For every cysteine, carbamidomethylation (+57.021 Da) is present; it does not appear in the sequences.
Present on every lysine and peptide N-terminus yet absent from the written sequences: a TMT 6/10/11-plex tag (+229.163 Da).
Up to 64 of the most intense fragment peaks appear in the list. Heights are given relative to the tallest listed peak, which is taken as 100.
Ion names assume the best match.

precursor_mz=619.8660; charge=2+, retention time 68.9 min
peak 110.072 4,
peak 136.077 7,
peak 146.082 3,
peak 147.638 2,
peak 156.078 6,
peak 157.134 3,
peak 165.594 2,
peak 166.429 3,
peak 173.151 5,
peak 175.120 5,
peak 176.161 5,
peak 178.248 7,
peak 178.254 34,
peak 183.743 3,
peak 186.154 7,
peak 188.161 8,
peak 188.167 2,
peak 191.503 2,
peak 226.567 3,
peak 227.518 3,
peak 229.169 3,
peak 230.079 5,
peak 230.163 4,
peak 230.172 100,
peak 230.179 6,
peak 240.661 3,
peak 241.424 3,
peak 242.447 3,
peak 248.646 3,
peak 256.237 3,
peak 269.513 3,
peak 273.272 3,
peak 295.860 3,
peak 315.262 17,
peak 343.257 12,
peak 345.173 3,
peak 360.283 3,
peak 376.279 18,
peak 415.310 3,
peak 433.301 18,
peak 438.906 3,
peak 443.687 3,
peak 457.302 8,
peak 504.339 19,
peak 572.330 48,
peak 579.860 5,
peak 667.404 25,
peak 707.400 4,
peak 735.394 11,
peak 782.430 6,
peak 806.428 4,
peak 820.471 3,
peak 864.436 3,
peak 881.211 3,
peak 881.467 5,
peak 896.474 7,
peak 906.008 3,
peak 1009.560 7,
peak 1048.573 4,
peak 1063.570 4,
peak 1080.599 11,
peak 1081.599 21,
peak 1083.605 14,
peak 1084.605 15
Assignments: 376.279 -> y1, 433.301 -> y2, 504.339 -> y3, 667.404 -> y4, 782.430 -> y5, 896.474 -> y6, 343.257 -> b1, 457.302 -> b2, 572.330 -> b3, 735.394 -> b4, 806.428 -> b5, 315.262 -> a1, 707.400 -> a4, 136.077 -> Y immonium, 230.172 -> cleaved tag
Top hit: LNDYAGK, 99%
Calculated mass: 1237.7072 Da
Precursor mass error: +8.2 ppm
Matched intensity: 54%
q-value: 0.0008
Protein match: FAD:protein FMN transferase (Dhaf_1499, B8FP26)
Location: 114-120
Species: Desulfitobacterium hafniense
Neutral mass: 1237.717 Da
Residues the ladder does not order: none

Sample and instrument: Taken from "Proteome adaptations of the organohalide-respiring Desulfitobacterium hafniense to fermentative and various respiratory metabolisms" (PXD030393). The analysed material came from Desulfitobacterium hafniense DCB-2. The sample: strain: DCB-2; material: cells; extract: OFF-Gel peptide fraction; fraction: 06. The digesting enzyme was trypsin. Fragmentation was carried out by HCD, with Orbitrap Fusion Lumos as the instrument.